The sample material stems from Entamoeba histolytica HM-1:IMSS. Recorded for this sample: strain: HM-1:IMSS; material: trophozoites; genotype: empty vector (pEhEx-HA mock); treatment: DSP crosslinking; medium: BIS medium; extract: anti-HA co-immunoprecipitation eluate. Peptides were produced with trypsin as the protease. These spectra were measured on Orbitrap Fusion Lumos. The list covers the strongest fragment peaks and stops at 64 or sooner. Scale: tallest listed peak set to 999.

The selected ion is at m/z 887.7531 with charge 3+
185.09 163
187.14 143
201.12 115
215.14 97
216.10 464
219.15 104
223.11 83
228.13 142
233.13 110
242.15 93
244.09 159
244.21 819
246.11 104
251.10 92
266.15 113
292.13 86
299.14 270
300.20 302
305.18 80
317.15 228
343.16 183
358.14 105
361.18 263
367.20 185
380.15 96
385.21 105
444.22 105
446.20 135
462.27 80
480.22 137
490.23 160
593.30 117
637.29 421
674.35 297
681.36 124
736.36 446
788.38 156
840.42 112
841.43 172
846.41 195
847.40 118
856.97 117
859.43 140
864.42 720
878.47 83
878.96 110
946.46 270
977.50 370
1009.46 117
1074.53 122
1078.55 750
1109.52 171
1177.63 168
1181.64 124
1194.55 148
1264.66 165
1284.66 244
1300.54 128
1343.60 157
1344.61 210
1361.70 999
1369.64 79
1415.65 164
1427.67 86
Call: SQTFSTYQDNQPSVTIQVFEGER
Assignment confidence: 99%
Lower-ranked matches: none
Molecular formula: C115H173N31O42 | Monoisotopic mass: 2660.2354 Da | Error: +0.8 ppm | Backbone bonds with an ion: 12 of 22 | Protein: Endoplasmic reticulum chaperone BIP (EHI_199590, C4M770) | Taxon: Entamoeba histolytica | Observed mass: 2660.237 Da | Residues whose order the peaks leave open: S1-Q2, F4-Q11, G21-R23
Peak labels:
ion	m/z
y3	361.18
y4	490.23
y5	637.29
y6	736.36
y7	864.42
y8	977.50
y9	1078.55
y10	1177.63
y11	1264.66
y12	1361.70
y12^2	681.36
b2	216.10
b3	317.15
b11	1300.54
y7-H2O	846.41
y7-NH3	847.40
b3-H2O	299.14
b4-H2O	446.20
PS internal	185.09
TI-CO internal	187.14
VT internal	201.12
TI internal	215.14
QV internal	228.13
IQ internal	242.15
QD internal	244.09
YQ internal	292.13
QDN internal	358.14
PSVT internal	385.21